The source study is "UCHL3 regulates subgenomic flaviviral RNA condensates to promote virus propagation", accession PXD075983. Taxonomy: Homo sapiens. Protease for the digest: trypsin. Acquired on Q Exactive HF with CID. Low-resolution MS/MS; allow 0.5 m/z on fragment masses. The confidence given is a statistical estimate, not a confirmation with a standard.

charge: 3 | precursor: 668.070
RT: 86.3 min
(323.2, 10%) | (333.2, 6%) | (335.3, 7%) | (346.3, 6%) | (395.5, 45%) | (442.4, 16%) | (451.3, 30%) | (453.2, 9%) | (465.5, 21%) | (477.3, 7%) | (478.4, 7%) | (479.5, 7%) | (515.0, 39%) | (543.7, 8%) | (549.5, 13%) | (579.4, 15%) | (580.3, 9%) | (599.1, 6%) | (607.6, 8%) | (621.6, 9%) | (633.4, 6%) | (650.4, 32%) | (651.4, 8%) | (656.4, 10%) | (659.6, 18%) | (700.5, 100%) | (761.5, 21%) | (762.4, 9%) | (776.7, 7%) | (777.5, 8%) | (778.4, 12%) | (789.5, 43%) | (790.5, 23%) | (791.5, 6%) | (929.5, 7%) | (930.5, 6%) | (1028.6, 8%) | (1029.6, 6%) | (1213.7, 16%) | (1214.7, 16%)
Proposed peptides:
1. [TMTpro]-QVAASPAVGQPLQK[TMTpro] (prob. 99%)
Modifications: a TMTpro tag on the N-terminus and a TMTpro tag on K14
Matched intensity: 62%
Cleavages seen: 7 of 13
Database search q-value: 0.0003
Organism: Homo sapiens
Precursor neutral mass: 2001.188 Da
Residues whose order the peaks leave open: Q1-A3, A4-S5, P6-A7, G9-Q10, P11-L12
Explained peaks: 395.5 is y4^2+, 451.3 is y1, 465.5 is b7^2+, 515.0 is b8^2+, 579.4 is y2, 607.6 is b10^2+, 621.6 is y9^2+, 700.5 is y11^2+, 761.5 is b5, 762.4 is b5 iso1, 789.5 is y4, 790.5 is y4 iso1, 929.5 is b7, 1028.6 is b8, 1029.6 is b8 iso1, 1213.7 is b10